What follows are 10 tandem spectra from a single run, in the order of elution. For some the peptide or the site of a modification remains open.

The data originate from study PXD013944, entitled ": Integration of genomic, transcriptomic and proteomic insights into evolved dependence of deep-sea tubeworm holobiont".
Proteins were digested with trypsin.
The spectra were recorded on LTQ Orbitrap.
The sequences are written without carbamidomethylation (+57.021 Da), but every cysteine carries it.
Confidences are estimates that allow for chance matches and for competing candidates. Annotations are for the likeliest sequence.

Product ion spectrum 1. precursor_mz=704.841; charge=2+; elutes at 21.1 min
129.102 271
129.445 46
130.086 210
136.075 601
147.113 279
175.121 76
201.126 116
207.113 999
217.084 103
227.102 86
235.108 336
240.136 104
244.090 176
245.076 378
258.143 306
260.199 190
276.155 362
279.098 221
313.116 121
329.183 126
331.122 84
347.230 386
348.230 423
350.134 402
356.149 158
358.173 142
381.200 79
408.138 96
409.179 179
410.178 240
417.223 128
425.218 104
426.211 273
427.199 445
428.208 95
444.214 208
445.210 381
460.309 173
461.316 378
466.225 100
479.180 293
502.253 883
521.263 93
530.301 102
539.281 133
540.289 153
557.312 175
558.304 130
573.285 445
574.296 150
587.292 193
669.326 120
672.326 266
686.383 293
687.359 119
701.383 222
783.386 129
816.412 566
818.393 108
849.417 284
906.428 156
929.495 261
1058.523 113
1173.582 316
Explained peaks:
* 147.11 = y1
* 276.16 = y2
* 502.25 = y4
* 573.29 = y5
* 701.38 = y6
* 816.41 = y7
* 929.50 = y8
* 1058.52 = y9
* 1173.58 = y10
* 587.29 = y10 2+
* 235.11 = b2
* 350.13 = b3
* 479.18 = b4
* 906.43 = b8
* 129.10 = y1-H2O
* 130.09 = y1-NH3
* 258.14 = y2-H2O
* 521.26 = y9-NH3 2+
* 207.11 = a2
* 217.08 = internal DE-CO
* 227.10 = internal PE
* 245.08 = internal DE
* 279.10 = internal YD
* 408.14 = internal YDE
* 136.08 = imm(Y)
Likeliest peptide: AYDEIDKAPEEK via the M+1 peak
Confidence: 0.99

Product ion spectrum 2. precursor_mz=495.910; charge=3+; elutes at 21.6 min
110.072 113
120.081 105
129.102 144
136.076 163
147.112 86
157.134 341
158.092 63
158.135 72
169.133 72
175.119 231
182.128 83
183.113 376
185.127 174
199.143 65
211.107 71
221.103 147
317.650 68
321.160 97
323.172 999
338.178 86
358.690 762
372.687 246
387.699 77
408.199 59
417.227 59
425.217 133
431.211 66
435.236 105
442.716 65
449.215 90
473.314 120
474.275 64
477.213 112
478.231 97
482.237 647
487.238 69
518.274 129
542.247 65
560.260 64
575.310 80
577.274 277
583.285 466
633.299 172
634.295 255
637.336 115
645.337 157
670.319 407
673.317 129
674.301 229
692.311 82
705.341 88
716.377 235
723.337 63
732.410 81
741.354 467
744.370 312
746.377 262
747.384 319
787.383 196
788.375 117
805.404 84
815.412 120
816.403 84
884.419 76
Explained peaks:
* 175.12 = y1
* 338.18 = y2
* 425.22 = y3
* 583.29 = y5
* 645.34 = b6
* 323.17 = b6 2+
* 716.38 = b7
* 358.69 = b7 2+
* 158.09 = y1-NH3
* 321.16 = y2-NH3
* 634.30 = y12-NH3 2+
* 183.11 = b2-H2O
* 884.42 = b9-H2O
* 442.72 = b9-H2O 2+
* 136.08 = imm(Y)
Likeliest peptide: LSSRSNADASASYR via the M+1 peak
Confidence: 0.80
Runners-up: something else [0.20]

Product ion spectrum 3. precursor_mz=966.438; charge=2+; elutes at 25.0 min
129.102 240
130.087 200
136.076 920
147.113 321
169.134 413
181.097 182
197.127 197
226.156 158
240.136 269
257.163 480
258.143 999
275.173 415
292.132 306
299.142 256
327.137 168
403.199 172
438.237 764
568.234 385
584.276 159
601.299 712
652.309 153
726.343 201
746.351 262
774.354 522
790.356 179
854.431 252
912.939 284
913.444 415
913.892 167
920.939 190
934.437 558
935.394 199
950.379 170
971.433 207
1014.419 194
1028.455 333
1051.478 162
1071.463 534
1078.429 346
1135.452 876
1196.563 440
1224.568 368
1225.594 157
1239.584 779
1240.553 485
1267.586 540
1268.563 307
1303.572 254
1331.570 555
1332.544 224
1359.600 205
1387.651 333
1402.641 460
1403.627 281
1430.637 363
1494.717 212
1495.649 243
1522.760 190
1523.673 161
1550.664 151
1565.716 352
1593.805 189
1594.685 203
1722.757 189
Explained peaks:
* 147.11 = y1
* 275.17 = y2
* 438.24 = y3
* 601.30 = y4
* 854.43 = y7
* 950.38 = b7
* 1078.43 = b8
* 1135.45 = b9
* 568.23 = b9 2+
* 1331.57 = b11
* 129.10 = y1-H2O
* 130.09 = y1-NH3
* 257.16 = y2-H2O
* 258.14 = y2-NH3
* 584.28 = y4-NH3
* 197.13 = b2-CH4SO
* 726.34 = b6-CH4SO
* 1430.64 = b12-CH4SO
* 1303.57 = a11
* 934.44 = precursor-CH4SO 2+
* 136.08 = imm(Y)
Likeliest peptide: M[+15.9949]IERDECQGPVYYQK
Confidence: 0.99

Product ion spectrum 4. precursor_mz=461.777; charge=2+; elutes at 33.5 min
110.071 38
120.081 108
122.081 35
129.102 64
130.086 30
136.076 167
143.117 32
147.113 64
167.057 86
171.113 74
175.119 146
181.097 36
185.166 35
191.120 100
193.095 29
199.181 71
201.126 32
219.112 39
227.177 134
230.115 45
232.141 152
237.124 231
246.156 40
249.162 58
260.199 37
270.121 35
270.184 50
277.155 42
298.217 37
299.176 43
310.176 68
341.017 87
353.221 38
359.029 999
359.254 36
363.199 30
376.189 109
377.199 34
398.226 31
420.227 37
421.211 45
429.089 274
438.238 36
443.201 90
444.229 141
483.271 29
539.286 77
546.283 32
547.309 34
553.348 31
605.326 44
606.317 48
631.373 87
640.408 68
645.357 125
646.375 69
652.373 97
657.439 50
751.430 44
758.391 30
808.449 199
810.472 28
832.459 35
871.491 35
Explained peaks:
* 147.11 = y1
* 310.18 = y2
* 438.24 = y3
* 539.29 = y4
* 652.37 = y5
* 751.43 = y6
* 808.45 = y7
* 171.11 = b2
* 270.18 = b3
* 129.10 = y1-H2O
* 130.09 = y1-NH3
* 420.23 = y3-H2O
* 421.21 = y3-NH3
* 143.12 = a2
* 136.08 = imm(Y)
Likeliest peptide: IGVLTQYK via the M+1 peak
Confidence: 0.99

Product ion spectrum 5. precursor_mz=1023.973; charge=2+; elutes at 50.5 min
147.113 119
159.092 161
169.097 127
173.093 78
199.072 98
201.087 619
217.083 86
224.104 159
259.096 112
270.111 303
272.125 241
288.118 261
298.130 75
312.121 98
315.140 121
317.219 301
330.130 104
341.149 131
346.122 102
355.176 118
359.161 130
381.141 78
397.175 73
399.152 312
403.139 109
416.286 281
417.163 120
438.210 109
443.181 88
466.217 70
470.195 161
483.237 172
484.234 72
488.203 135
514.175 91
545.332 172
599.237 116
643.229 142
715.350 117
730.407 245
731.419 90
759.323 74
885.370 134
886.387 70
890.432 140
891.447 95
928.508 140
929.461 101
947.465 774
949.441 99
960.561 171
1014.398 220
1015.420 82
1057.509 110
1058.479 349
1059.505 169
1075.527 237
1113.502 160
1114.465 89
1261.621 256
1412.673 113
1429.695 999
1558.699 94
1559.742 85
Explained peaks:
* 147.11 = y1
* 317.22 = y3
* 416.29 = y4
* 545.33 = y5
* 730.41 = y7
* 890.43 = y8
* 947.47 = y9
* 1075.53 = y10
* 1261.62 = y11
* 1429.70 = y13
* 715.35 = y13 2+
* 217.08 = b2
* 288.12 = b3
* 417.16 = b4
* 488.20 = b5
* 929.46 = y9-H2O
* 1057.51 = y10-H2O
* 1058.48 = y10-NH3
* 1412.67 = y13-NH3
* 199.07 = b2-H2O
* 270.11 = b3-H2O
* 399.15 = b4-H2O
* 470.20 = b5-H2O
* 599.24 = b6-H2O
* 169.10 = internal PA
* 173.09 = internal AE-CO
* 201.09 = internal AE
* 272.13 = internal AEA
* 312.12 = internal EAE-H2O
* 330.13 = internal EAE
* 355.18 = internal PAW
* 403.14 = internal QGCG
* 483.24 = internal PAWQ
* 159.09 = imm(W)
Likeliest peptide: ESAEAEPAWQGCGQEVGLK via the M+1 peak
Confidence: 0.99

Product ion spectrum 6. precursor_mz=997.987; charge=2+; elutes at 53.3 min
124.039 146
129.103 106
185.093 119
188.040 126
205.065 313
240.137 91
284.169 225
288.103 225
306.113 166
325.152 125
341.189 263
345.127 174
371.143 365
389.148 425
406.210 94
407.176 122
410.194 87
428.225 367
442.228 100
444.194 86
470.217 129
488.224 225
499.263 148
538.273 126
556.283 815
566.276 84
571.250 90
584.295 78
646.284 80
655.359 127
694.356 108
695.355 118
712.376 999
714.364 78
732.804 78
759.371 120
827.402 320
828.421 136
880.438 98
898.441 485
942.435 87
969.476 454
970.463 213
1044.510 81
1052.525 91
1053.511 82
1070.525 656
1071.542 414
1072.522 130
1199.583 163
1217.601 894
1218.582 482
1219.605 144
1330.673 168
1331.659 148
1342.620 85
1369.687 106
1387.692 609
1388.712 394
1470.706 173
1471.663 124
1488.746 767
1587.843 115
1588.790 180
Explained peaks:
* 284.17 = y2
* 341.19 = y3
* 428.23 = y4
* 499.26 = y5
* 556.28 = y6
* 655.36 = y7
* 712.38 = y8
* 827.40 = y9
* 898.44 = y10
* 969.48 = y11
* 1070.53 = y12
* 1217.60 = y13
* 1330.67 = y14
* 1387.69 = y15
* 694.36 = y15 2+
* 1488.75 = y16
* 1587.84 = y17
* 205.07 = b2
* 306.11 = b3
* 129.10 = y1-H2O
* 538.27 = y6-H2O
* 695.36 = y8-NH3
* 880.44 = y10-H2O
* 1052.53 = y12-H2O
* 1053.51 = y12-NH3
* 1199.58 = y13-H2O
* 1369.69 = y15-H2O
* 288.10 = b3-H2O
* 389.15 = b4-H2O
* 442.23 = b5-CH4SO
* 488.22 = b5-H2O
* 646.28 = b7-H2O
* 759.37 = b8-H2O
Likeliest peptide: GM[+15.9949]TTVTGLFTAADGVGASGHK via the M+1 peak
Confidence: 0.99

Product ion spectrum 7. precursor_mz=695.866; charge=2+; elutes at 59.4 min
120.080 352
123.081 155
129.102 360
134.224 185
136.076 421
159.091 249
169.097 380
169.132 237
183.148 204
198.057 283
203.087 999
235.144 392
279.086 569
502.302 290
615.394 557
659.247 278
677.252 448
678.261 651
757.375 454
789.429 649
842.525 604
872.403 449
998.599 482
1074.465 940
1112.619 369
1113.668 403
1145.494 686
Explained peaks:
* 502.30 = y5
* 615.39 = y6
* 842.53 = y8
* 998.60 = y10
* 279.09 = b2
* 129.10 = y1-H2O
* 872.40 = b8-NH3
Likeliest peptide: M[+15.9949]MNGVNILANAVK
Confidence: 0.55
Runners-up: MM[+15.9949]NGVNILANAVK [0.35]

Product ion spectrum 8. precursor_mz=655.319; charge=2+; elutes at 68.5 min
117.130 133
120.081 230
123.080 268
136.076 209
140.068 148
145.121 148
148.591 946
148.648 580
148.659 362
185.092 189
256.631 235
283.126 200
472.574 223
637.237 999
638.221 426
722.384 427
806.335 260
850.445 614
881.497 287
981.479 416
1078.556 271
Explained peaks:
* 722.38 = y6
* 850.45 = y7
* 981.48 = y8
* 1078.56 = y9
* 120.08 = imm(F)
Likeliest peptide: ETPMQFLAESR via the M+1 peak
Confidence: 0.90

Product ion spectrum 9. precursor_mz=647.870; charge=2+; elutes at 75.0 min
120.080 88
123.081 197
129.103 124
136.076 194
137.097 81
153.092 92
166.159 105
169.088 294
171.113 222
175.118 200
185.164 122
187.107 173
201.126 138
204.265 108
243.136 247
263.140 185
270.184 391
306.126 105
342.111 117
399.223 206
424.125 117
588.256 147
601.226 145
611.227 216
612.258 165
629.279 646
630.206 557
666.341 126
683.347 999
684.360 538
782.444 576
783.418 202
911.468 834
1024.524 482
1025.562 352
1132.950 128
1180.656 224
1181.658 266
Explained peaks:
* 175.12 = y1
* 683.35 = y5
* 911.47 = y7
* 1180.66 = y10
* 171.11 = b2
* 270.18 = b3
* 399.22 = internal GVIE
* 120.08 = imm(F)
* 136.08 = imm(Y)
* 1181.66 = y10 isotope
Likeliest peptide: IGVIEVPTFYR via the M+1 peak
Confidence: 0.99

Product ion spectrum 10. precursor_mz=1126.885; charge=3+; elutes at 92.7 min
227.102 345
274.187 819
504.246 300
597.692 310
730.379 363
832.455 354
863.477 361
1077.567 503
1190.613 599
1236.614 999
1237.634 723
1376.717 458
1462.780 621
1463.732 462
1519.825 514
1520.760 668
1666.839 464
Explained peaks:
* 274.19 = y2
* 504.25 = y4
* 863.48 = y7
* 1236.61 = y10
* 1666.84 = y14
* 1190.61 = b11
Likeliest peptide: RAEAYLQSTGIADTAYFGPEPEFFVLDDVR via the M+1 peak
Confidence: 0.60
Runners-up: something else [0.40]